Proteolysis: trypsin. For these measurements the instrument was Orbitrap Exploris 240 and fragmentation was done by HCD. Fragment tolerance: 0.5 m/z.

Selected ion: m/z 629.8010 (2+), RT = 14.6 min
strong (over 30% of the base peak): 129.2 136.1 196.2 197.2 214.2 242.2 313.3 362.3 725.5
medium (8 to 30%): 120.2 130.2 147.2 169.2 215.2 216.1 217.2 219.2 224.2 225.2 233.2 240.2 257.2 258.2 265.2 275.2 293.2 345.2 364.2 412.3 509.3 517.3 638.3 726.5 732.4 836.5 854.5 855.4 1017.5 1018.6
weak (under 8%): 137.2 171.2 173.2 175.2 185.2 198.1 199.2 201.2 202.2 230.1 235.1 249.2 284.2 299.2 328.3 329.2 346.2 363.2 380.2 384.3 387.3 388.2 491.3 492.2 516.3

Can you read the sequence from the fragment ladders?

Precursor record: m/z 629.8010 | charge 2+ | neutral mass 1257.587 Da.

The y ions, taken from the C-terminus, build up from water plus a proton (19.018):
y1 147.2: +128.2 = K/Q
y2 275.2: +128.0 = K/Q
y3 362.3: +87.1 = S
y4 509.3: +147.0 = F
y5 638.3: +129.0 = E
y6 725.5: +87.2 = S
y7 854.5: +129.0 = E
y8 1017.5: +163.0 = Y
The gap from the last y ion to the whole peptide (MH+) is 241.1, which corresponds to a gap, perhaps K/Q + L/I

Result: [gap 241.1]YESEFS(K/Q)(K/Q), incomplete where a mass is shown.

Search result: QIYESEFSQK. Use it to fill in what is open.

Gap 241.1 -> QI (241.143)
Peptide mass: 1257.588 Da (calculated).

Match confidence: 0.99
Peak identities:
  120.2 imm F
  129.2 y1-H2O
  136.1 imm Y
  147.2 y1
  214.2 a2
  224.2 b2-H2O
  242.2 b2
  257.2 y2-H2O
  258.2 y2-NH3
  275.2 y2
  345.2 y3-NH3
  362.3 y3
  387.3 b3-H2O
  388.2 b3-NH3
  491.3 y4-H2O
  509.3 y4
  516.3 b4-H2O
  517.3 b4-NH3
  638.3 y5
  725.5 y6
  726.5 y6 isotope
  732.4 b6-H2O
  836.5 y7-H2O
  854.5 y7
  855.4 y7 isotope
  1017.5 y8
  1018.6 y8 isotope